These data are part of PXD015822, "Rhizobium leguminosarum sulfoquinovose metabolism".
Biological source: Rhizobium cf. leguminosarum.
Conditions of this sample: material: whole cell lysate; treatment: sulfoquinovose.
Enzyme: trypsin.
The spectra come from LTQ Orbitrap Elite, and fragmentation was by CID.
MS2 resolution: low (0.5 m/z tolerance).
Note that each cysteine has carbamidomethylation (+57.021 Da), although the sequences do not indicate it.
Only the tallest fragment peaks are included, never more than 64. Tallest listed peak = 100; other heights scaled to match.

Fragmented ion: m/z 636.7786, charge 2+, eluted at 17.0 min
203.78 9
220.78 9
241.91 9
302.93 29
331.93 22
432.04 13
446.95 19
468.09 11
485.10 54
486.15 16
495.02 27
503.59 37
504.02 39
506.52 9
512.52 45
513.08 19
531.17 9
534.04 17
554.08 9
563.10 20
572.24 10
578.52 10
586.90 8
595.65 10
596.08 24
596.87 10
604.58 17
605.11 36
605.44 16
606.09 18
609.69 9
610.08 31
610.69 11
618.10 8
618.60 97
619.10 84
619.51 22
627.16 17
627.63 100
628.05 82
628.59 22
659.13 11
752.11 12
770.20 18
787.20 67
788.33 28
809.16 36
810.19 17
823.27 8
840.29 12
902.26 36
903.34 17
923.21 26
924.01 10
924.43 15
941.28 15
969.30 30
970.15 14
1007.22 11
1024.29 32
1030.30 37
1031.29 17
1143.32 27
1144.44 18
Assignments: 534.04 [y5], 605.11 [y6], 752.11 [y7], 809.16 [y8], 1024.29 [y10], 512.52 [y10++], 563.10 [y11++], 941.28 [b9], 1007.22 [y10-NH3], 504.02 [b5-NH3], 331.93 [b3-H2O or y3], 446.95 [b4-NH3 or y4], 923.21 [y9 or b9-H2O], 627.63 [parent-H2O++], 810.19 [y8 isotope]
Best hit: FTTNGM(ox)ASDQGK (99%)
Modifications: oxidation on M6
Chemical formula: C51H81N15O21S
Theoretical neutral mass: 1271.5452 Da
Mass error: -2.0 ppm
Bond coverage: 7 of 11